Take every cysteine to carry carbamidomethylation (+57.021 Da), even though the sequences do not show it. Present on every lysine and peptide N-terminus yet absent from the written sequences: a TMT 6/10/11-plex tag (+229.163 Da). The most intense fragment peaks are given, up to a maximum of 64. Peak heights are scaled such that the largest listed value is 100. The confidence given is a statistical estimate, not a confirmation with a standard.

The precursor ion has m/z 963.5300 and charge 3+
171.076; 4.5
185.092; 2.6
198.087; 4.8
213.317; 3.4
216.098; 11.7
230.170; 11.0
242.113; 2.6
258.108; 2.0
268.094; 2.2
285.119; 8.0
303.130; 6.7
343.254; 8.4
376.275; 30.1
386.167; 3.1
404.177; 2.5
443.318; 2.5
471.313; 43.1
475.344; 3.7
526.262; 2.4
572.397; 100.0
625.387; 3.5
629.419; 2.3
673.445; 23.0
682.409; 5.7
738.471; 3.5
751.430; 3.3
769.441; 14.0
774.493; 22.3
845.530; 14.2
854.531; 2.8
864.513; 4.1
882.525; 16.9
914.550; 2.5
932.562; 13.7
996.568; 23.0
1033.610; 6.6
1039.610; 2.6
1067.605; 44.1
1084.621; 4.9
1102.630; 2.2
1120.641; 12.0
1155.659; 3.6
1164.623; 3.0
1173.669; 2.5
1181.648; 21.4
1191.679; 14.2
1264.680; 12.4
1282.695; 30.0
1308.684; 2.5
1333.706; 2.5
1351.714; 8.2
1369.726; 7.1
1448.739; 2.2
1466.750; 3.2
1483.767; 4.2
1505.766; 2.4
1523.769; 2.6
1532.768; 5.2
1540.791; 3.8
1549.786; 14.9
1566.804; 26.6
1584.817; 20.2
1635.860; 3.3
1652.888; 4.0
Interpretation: LQPGGSLNANTSNTIASTSATTPVK, probability 0.99
Modifications: only the fixed ones; Monoisotopic mass: 2887.5657 Da; Mass error: +0.9 ppm; Bond coverage: 23 of 24; Protein: Sciellin (SCEL, O95171); Position in protein: 133-157; Observed mass: 2887.568 Da; Stretches of unproven order: P3-G4
Fragment annotation: internal NT-H2O 198.087; internal NT 216.098; intact tag 230.170; internal NTS-H2O 285.119; internal NTS 303.130; b1 343.254; y1 376.275; internal TSNT 404.177; a2 443.318; b2 471.313; y2 475.344; internal PGGSLN 526.262; y3 572.397; b4 625.387; y4 673.445; b5 682.409; b6-H2O 751.430; b6 769.441; y5 774.493; y6 845.530; a7 854.531; b7-H2O 864.513; b7 882.525; y7-H2O 914.550; y7 932.562; b8 996.568; y8 1033.610; a9 1039.610; b9 1067.605; y9-H2O 1102.630; y9 1120.641; b10-NH3 1164.623; y10-H2O 1173.669; b10 1181.648; y10 1191.679; b11-H2O 1264.680; b11 1282.695; b12-H2O 1351.714; b12 1369.726; b13-NH3 1466.750; b13 1483.767; b14-H2O 1566.804; b14 1584.817

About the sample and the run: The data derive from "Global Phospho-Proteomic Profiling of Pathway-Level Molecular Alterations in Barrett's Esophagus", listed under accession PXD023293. Taxon: Homo sapiens. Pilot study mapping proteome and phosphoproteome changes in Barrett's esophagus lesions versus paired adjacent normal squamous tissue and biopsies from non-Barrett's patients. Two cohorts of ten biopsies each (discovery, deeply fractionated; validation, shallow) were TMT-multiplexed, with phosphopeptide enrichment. The sample: material: esophageal biopsy; multiplexed: Barrett's esophagus, paired adjacent normal and non-Barrett's control biopsies. Digestion: trypsin. Run on Q Exactive HF-X. Fragments with a clear isotope pattern were recalculated as singly charged ions.